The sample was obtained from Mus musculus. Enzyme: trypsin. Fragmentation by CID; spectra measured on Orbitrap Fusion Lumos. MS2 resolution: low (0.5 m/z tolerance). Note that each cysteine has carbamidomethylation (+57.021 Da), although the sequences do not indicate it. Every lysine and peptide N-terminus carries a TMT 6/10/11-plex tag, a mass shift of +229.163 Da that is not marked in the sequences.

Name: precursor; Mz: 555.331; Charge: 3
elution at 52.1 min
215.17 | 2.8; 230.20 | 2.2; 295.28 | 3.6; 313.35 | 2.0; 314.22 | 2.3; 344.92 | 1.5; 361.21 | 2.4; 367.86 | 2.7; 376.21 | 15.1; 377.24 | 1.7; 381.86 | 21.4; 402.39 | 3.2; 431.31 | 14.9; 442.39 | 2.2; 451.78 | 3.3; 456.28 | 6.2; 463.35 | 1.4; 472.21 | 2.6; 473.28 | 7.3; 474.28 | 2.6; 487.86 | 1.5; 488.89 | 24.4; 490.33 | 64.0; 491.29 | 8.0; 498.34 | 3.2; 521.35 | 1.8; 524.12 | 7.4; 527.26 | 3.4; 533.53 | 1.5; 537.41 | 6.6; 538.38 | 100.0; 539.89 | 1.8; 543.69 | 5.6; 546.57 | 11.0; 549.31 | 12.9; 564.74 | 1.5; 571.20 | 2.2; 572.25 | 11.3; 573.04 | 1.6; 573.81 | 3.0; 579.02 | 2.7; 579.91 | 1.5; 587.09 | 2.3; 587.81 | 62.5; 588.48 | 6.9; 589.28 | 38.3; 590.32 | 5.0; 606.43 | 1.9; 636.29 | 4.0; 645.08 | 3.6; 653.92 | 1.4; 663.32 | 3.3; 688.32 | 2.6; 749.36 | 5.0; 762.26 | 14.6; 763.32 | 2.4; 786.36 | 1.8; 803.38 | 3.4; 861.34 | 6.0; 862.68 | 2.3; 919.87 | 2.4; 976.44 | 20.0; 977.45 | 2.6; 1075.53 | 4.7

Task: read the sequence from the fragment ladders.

With m/z 555.331 and charge 3+, the precursor has a neutral mass of 1662.971 Da.

y series, read from the C-terminus, beginning at water plus a proton (19.018):
y1 376.21: +357.19 = K(+229.16)
y2 490.33: +114.12 = N
y3 589.28: +98.95 = V
y4 688.32: +99.04 = V
y5 803.38: +115.06 = D
From the final y ion to the full peptide (MH+): 860.60 = residues left unassigned

With a proton (1.007) as the starting point, the b ladder from the N-terminus reads:
b(n) 663.32: +662.31 = residues left unassigned
b(n) 762.26: +98.94 = V
b(n) 861.34: +99.08 = V
b(n) 976.44: +115.10 = D
b(n) 1075.53: +99.09 = V
From the final b ion to the full peptide (MH+, water subtracted): 570.44 = residues left unassigned

Together the steps give {662.31}VVDVVNK, with each open stretch written as its mass.

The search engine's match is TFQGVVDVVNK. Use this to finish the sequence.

(tmt)-TFQG weighs 662.359, for the gap of 662.31.
Peptide mass: 1662.971 Da (calculated).

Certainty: very strong
Peaks accounted for: 376.21 (y1); 377.24 (y1 M+1); 381.86 (b5++); 402.39 (y5++); 431.31 (b6++); 451.78 (y6++); 472.21 (y2-H2O); 473.28 (y2-NH3); 474.28 (y2-NH3 M+1); 488.89 (b7++); 490.33 (y2); 491.29 (y2 M+1); 538.38 (b8++); 549.31 (p-H2O+++); 572.25 (y3-NH3); 587.81 (b9++); 589.28 (y3); 590.32 (y3 M+1); 663.32 (b4); 688.32 (y4); 762.26 (b5); 763.32 (b5 M+1); 803.38 (y5); 861.34 (b6); 976.44 (b7); 977.45 (b7 M+1); 1075.53 (b8)